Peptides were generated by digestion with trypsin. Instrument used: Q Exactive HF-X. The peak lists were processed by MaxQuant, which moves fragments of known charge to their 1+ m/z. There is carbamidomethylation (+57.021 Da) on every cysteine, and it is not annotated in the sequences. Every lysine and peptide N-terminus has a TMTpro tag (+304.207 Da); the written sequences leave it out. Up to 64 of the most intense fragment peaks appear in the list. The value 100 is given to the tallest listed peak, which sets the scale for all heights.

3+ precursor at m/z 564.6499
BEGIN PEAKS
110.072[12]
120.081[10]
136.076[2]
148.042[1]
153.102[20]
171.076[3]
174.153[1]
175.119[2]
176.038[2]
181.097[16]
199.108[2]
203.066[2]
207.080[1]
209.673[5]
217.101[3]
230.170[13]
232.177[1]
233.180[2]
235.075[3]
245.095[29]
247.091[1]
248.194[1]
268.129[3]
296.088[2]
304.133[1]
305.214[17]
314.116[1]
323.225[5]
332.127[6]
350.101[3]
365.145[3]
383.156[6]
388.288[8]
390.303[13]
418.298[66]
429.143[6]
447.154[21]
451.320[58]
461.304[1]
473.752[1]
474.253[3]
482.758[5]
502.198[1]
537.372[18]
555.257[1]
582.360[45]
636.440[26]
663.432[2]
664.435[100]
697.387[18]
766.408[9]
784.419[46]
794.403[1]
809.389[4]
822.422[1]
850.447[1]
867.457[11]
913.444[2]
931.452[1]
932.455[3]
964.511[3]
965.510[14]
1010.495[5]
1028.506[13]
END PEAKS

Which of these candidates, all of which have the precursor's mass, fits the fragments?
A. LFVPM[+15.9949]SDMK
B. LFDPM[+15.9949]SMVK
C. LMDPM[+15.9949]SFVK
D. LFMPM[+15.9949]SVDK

The answer is LFVPM[+15.9949]SDMK, option A. Matched ions (b and y): 8 for A, 2 for B, 2 for C and 2 for D.

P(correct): 0.99
Peak assignments:
120.08	imm(F)
203.07	int(SD)
207.08	int(M[+15.9949]S-CO)
217.10	int(PM[+15.9949]-CO)
235.08	int(M[+15.9949]S)
245.10	int(PM[+15.9949])
305.21	whole tag
314.12	int(PM[+15.9949]S-H2O)
332.13	int(PM[+15.9949]S)
350.10	int(M[+15.9949]SD)
390.30	a1
418.30	b1
447.15	int(PM[+15.9949]SD)
451.32	y1
537.37	a2
582.36	y2
636.44	a3
664.44	b3
697.39	y3
766.41	y4-H2O
784.42	y4
867.46	y5-CH4SO
913.44	y5-H2O
931.45	y5
964.51	y6-CH4SO
1010.50	y6-H2O
1028.51	y6